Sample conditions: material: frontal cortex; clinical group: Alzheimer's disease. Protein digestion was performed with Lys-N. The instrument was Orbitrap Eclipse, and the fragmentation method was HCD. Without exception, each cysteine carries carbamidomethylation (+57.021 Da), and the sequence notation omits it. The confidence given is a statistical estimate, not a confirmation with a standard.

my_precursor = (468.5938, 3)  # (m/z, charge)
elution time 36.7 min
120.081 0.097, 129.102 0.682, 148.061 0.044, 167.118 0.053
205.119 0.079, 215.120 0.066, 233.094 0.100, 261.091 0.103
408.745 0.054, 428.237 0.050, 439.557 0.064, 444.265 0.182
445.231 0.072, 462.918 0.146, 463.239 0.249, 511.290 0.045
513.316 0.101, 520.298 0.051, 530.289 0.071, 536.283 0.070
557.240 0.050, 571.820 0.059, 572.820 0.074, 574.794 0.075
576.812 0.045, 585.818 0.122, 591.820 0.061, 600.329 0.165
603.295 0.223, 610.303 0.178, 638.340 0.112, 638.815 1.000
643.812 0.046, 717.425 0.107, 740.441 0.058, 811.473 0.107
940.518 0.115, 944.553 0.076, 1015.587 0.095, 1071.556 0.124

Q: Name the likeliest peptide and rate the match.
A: KMEANIDRIKVS 99%

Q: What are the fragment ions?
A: 205.12 is y2, 462.92 is precursor-NH3+++, 513.32 is int(DRIK), 536.28 is b9++, 557.24 is b5-NH3, 572.82 is y10++, 591.82 is b10-NH3++, 600.33 is b10++, 638.34 is y11++, 717.43 is y6, 944.55 is y8, 1015.59 is y9, 1071.56 is b9

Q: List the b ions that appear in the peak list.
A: b9 and b10.

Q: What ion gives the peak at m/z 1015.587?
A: It is y9 at m/z 1015.587: the last 9 residues (ANIDRIKVS), charge 1+.

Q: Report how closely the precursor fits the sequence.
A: Computed m/z 468.5940, giving -0.5 ppm error.

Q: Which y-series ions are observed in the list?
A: y2, y6, y8, y9, y10 and y11.